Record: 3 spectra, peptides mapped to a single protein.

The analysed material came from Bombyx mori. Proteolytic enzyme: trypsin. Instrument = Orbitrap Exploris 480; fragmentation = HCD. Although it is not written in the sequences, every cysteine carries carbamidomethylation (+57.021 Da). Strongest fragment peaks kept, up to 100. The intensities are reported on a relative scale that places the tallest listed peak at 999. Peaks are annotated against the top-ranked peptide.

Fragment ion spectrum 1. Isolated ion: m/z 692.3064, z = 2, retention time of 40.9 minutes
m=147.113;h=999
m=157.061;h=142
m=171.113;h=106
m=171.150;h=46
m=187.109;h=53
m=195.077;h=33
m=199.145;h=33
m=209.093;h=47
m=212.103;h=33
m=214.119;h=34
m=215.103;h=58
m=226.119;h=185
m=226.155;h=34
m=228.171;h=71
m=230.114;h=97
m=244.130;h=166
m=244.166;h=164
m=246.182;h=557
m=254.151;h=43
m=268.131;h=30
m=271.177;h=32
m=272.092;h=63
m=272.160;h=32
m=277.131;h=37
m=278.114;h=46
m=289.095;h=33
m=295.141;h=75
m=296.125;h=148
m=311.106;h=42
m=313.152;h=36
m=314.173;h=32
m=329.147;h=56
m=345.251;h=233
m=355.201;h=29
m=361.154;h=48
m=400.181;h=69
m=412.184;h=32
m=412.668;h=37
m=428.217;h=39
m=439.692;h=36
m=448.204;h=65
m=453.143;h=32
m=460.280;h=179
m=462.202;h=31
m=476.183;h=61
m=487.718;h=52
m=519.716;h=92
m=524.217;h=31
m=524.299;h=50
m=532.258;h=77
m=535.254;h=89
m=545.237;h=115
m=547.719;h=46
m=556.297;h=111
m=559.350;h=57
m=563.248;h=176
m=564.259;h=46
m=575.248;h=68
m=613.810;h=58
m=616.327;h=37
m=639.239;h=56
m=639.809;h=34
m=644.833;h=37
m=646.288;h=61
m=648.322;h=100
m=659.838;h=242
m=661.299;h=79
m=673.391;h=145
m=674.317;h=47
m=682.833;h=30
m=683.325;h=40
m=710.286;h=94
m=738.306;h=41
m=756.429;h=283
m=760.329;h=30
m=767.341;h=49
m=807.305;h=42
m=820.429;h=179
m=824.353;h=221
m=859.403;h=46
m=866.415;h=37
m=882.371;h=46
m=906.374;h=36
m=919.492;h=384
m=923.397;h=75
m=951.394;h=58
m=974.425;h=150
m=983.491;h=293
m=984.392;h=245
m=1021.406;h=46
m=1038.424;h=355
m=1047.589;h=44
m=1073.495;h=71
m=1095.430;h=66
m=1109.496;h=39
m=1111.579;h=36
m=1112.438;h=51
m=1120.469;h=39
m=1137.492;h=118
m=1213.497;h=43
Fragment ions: 147.113 y1 +K | 244.166 y2 +P | 532.258 y4 +CQ | 661.299 y5 +E | 824.353 y6 +Y | 984.392 y7 +C | 1112.438 y8 +Q | 1213.497 y9 +T | 171.113 b2 +GL | 272.160 b3 +T | 226.155 y2-H2O | 355.201 y3-NH3 | 1095.430 y8-NH3 | 547.719 y8-H2O^2 | 254.151 b3-H2O | 453.143 CYE internal
Suggested sequence: GLTQCYECQPK (almost certain)

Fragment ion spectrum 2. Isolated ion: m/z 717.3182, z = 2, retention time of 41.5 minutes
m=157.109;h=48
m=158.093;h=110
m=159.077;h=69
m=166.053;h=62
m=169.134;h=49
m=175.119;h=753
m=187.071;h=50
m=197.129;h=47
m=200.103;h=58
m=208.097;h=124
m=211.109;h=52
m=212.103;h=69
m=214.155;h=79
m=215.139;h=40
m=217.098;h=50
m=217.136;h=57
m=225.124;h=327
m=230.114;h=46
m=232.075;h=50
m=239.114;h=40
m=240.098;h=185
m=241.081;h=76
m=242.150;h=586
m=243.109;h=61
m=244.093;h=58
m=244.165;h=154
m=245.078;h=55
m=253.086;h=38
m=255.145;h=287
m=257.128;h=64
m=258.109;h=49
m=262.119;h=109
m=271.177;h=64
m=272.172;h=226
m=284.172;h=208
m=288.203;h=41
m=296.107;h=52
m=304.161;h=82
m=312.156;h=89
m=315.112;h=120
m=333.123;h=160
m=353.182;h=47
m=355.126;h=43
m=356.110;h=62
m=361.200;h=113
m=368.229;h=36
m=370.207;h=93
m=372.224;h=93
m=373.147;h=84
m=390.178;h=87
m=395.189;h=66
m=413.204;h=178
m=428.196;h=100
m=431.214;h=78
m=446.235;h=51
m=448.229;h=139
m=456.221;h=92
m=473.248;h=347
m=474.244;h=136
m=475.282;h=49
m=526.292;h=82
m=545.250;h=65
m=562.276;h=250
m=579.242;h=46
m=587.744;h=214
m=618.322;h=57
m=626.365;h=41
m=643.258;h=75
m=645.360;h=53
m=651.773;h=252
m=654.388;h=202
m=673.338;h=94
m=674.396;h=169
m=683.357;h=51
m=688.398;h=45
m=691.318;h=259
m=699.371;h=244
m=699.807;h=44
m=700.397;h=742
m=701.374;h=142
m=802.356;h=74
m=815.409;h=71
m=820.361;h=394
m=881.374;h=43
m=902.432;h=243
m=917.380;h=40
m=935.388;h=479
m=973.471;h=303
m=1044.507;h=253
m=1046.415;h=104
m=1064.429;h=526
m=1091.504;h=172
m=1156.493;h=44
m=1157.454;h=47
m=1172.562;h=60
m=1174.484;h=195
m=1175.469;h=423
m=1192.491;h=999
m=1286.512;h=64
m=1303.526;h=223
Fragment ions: 175.119 y1 +R | 361.200 y2 +W | 448.229 y3 +S | 562.276 y4 +N | 691.318 y5 +E | 820.361 y6 +E | 935.388 y7 +D | 1064.429 y8 +E | 1192.491 y9 +Q | 242.150 b2 +LQ | 370.207 b3 +Q | 157.109 y1-H2O | 158.093 y1-NH3 | 545.250 y4-NH3 | 802.356 y6-H2O | 917.380 y7-H2O | 1046.415 y8-H2O | 1174.484 y9-H2O | 1175.469 y9-NH3 | 587.744 y9-H2O^2 | 1303.526 y10-NH3 | 651.773 y10-H2O^2 | 225.124 b2-NH3 | 353.182 b3-NH3 | 214.155 a2 | 230.114 QE-CO internal | 240.098 QE-H2O internal | 244.093 EN internal | 245.078 ED internal | 257.128 QQ internal | 258.109 QE internal
Suggested sequence: LQQEDEENSWR (almost certain)

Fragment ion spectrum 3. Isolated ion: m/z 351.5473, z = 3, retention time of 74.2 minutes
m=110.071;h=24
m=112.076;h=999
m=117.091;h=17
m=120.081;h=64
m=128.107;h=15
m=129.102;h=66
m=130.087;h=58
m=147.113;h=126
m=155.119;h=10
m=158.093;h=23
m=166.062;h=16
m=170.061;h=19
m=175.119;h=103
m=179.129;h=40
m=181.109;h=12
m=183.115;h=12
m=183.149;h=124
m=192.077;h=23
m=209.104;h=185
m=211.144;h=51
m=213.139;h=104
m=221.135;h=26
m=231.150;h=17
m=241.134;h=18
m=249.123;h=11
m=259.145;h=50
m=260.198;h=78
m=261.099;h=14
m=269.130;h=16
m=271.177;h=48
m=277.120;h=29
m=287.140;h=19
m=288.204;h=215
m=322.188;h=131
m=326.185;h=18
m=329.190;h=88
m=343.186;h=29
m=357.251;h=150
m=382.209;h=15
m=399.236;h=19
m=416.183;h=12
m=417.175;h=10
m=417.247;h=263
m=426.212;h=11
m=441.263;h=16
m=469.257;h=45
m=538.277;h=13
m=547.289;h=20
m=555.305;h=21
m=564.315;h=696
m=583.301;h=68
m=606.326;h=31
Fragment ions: 147.113 y1 +K | 260.198 y2 +L | 357.251 y3 +P | 179.129 y3^2 | 209.104 b2 +AH | 322.188 b3 +I | 469.257 b4 +F | 583.301 b5 +N | 129.102 y1-H2O | 130.087 y1-NH3 | 181.109 a2 | 441.263 a4 | 555.305 a5 | 110.071 imm(H) | 120.081 imm(F)
Suggested sequence: AHIFNIPLK (almost certain)

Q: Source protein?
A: SUMO-activating enzyme subunit (A0A8R1WL23).

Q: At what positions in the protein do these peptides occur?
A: GLTQCYECQPK (156-166), AHIFNIPLK (357-365), LQQEDEENSWR (525-535).

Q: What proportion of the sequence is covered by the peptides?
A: 31 of 608 amino acid residues (5%).